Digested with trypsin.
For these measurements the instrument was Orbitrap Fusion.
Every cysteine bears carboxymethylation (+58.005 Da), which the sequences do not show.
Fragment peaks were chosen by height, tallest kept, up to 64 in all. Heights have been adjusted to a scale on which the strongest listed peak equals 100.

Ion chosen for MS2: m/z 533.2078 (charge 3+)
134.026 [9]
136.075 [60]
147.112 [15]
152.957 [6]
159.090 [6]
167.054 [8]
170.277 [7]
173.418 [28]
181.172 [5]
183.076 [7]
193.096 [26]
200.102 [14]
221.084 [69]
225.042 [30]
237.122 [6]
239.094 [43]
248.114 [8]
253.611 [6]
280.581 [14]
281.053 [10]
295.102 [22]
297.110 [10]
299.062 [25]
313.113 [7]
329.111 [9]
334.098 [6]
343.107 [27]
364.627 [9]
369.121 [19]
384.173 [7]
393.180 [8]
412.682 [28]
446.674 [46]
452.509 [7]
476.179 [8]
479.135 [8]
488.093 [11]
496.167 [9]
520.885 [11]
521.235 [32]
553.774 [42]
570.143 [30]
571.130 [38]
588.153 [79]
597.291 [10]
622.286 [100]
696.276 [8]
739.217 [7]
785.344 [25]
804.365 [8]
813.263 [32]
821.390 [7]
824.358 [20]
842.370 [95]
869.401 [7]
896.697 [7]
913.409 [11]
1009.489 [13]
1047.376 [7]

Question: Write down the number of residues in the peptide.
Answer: The peptide has 13 residues.

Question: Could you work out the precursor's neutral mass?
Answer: 1596.602 Da, which is the difference m/z − 1.00728 multiplied by 3.

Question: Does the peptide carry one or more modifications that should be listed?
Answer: No, nothing to report.

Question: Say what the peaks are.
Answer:
imm. Y	136.075
y1+	147.112
b2-H2O+	248.114
b5-H2O++	334.098
b5++	343.107
y6-H2O++	384.173
y6++	393.180
y7-H2O++	412.682
int(TCNV)	476.179
y4+	521.235
b4-H2O+	570.143
b4-NH3+	571.130
b4+	588.153
y5+	622.286
b6-NH3+	739.217
y6+	785.344
b7+	813.263
y7-H2O+	824.358
y7+	842.370
y8+	913.409

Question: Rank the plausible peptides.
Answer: {"QHCCPAGYTCNVK": 0.99}

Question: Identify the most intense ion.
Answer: The peak at m/z 622.286 belongs to y5+, i.e. the last 5 residues (TCNVK), charge 1+.

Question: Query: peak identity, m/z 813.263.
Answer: That's b7+ at m/z 813.263, in other words the first 7 residues (QHCCPAG), charge 1+.